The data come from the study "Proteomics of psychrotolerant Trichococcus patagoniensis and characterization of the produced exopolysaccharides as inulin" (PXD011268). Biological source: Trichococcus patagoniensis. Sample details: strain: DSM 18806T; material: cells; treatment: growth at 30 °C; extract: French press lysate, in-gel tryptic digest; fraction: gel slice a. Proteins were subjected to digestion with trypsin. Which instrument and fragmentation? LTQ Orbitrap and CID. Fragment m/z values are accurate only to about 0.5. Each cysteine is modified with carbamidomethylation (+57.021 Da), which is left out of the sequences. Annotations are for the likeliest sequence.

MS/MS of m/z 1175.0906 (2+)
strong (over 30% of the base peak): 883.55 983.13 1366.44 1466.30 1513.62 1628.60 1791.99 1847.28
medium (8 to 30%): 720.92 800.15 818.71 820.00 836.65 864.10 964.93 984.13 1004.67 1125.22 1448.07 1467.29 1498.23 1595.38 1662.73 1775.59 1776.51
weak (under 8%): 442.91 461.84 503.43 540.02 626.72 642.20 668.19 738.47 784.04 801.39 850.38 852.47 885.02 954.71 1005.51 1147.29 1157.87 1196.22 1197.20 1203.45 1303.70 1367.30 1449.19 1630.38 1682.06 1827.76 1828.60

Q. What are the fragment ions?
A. 883.55 = y(9) | 1366.44 = y(14) | 1513.62 = y(15) +F | 1628.60 = y(16) +D | 1791.99 = y(17) +Y | 1004.67 = y(19)(2+) +TD | 442.91 = b(4) | 720.92 = b(6) +DY | 983.13 = b(8) +DF | 1466.30 = b(13) | 1662.73 = b(15) +PV | 1775.59 = b(16) +I | 540.02 = b(5)-18 | 984.13 = b(8) 13C | 1467.29 = b(13) 13C | 1776.51 = b(16) 13C

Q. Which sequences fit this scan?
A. {"DLLTDYDFPGDDVPVIAGSALR": "99%"}